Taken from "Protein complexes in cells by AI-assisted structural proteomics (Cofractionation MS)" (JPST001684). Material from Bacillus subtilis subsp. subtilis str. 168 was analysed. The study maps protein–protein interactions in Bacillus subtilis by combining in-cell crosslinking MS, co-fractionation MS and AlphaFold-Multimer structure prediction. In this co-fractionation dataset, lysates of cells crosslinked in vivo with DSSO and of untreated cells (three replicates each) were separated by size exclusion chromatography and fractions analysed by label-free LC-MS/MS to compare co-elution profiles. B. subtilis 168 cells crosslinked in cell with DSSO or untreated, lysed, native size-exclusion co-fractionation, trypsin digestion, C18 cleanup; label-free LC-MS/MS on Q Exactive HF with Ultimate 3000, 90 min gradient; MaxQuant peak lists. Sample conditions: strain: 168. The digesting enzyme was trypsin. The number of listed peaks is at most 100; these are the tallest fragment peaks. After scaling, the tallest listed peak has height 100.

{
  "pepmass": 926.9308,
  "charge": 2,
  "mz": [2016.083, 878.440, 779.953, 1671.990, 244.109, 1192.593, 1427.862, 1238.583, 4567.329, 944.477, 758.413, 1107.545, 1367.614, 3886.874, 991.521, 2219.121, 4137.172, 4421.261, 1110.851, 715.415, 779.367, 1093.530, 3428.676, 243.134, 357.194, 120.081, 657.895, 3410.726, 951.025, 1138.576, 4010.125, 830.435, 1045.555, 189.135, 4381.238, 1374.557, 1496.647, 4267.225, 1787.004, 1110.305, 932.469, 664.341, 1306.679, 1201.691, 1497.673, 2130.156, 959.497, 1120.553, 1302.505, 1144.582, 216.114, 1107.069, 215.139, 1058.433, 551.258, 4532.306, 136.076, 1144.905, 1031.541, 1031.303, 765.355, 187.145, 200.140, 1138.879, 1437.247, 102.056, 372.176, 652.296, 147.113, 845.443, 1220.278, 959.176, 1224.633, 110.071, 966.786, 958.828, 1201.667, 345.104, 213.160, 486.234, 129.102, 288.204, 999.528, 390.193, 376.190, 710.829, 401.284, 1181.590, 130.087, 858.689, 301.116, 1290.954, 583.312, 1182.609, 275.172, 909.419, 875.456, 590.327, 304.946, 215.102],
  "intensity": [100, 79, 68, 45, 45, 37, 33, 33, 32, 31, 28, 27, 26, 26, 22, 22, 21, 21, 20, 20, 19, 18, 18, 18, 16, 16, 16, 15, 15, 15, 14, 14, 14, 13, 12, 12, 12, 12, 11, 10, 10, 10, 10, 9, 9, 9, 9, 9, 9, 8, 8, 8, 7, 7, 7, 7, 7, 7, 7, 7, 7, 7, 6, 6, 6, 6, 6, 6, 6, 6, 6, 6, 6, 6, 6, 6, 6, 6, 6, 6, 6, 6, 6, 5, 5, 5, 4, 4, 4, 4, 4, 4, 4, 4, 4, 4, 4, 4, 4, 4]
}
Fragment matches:
| m/z | ion |
|---|---|
| 189.135 | y1 |
| 288.204 | y2 |
| 401.284 | y3 |
| 715.415 | y6 |
| 830.435 | y7 |
| 944.477 | y8 |
| 1107.545 | y9 |
| 1238.583 | y10 |
| 1367.614 | y11 |
| 1496.647 | y12 |
| 244.109 | b2 |
| 357.194 | b3 |
| 486.234 | b4 |
| 216.114 | a2 |
| 102.056 | imm E |
| 136.076 | imm Y |
Likeliest peptide: GWLEEMYNDGEQLVR(+14.02)
Estimated probability: 90%
Theoretical neutral mass: 1851.8461 Da; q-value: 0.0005